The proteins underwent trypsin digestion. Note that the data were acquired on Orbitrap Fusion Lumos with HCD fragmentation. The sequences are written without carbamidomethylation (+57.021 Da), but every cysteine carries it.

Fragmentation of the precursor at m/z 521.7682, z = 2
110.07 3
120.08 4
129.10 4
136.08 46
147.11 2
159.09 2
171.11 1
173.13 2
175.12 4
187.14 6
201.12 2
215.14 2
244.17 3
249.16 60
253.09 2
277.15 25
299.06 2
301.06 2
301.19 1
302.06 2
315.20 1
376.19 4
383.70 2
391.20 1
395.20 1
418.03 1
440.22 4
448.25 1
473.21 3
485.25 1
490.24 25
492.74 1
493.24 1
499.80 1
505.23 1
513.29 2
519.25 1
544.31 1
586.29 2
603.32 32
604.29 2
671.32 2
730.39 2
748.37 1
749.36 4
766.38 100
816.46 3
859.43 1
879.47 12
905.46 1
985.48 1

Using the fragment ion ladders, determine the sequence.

The neutral mass of the precursor (m/z 521.7682, 2+) is 1041.522 Da.

Here is the y series, read from the C-terminus and starting from water plus a proton (19.018):
y1 175.12: +156.10 = R
y3 376.19: +201.07 = a mass that would fit N + S
y4 490.24: +114.05 = N
y5 603.32: +113.08 = L/I
y6 766.38: +163.06 = Y
y7 879.47: +113.09 = L/I
From: last y ion; to: whole peptide (MH+); difference: 163.06 = Y

We read the b series from the N-terminus, starting from a proton (1.007):
b2 277.15: +276.14 = a mass that would fit L/I + Y
b3 440.22: +163.07 = Y

What the steps support is YLYLN[gap 201.07]R; they leave the rest open. Mass does not tell L from I, so L stands for either.

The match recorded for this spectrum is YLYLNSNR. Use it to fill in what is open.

Gap 201.07 -> SN (201.075)
The peptide's calculated mass is 1041.524 Da.

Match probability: 99%
Fragment ions:
m/z 766.38: y6+
m/z 249.16: a2+
m/z 136.08: imm Y
m/z 603.32: y5+
m/z 277.15: b2+
m/z 490.24: y4+
m/z 879.47: y7+
m/z 376.19: y3+
m/z 749.36: y6-NH3+
m/z 440.22: b3+
m/z 175.12: y1+
m/z 473.21: y4-NH3+
m/z 586.29: y5-NH3+
m/z 383.70: y6++
m/z 748.37: y6-H2O+
m/z 391.20: int(YLN)